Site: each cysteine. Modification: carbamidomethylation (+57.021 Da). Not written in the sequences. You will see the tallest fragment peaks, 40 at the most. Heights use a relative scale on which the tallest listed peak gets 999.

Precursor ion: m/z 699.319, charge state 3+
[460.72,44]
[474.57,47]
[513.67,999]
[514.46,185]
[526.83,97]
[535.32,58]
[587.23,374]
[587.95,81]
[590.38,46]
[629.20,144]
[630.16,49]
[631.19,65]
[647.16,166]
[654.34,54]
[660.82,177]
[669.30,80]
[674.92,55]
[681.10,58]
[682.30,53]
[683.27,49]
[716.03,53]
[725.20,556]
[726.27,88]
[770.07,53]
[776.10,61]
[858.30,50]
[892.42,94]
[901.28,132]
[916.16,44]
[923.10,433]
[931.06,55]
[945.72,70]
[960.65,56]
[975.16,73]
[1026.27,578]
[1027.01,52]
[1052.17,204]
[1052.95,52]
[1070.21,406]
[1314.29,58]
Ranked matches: {"TATCNVEFFPM(+15.99)LCGSAFK": "90%"}
Formula: C92H138N22O28S3 | Theoretical neutral mass: 2094.9213 Da | Intensity explained: 73% | Cleavages seen: 7 of 17 | Protein match: Elongation factor G (fusA, A0A2T5IP98) | Observed mass: 2094.935 Da | Residues whose order the peaks leave open: T1-V6, P10-M11, C13-F17
Peak assignments: 669.30 -> y6, 1026.27 -> y9, 513.67 -> y9++, 587.23 -> y10++, 660.82 -> y11++, 725.20 -> y12++, 647.16 -> b6, 776.10 -> b7, 923.10 -> b8, 1070.21 -> b9, 1314.29 -> b11, 975.16 -> b17++, 629.20 -> b6-H2O, 1052.17 -> b9-H2O, 526.83 -> b9-H2O++

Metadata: Sample source (organism): Trichococcus patagoniensis. Sample details: strain: DSM 18806T; material: cells; treatment: growth at 30 °C; extract: French press lysate, in-gel tryptic digest; fraction: gel slice a. Digestion of the proteins employed trypsin. MS/MS on LTQ Orbitrap, fragmentation by CID. MS2 resolution: low (0.5 m/z tolerance).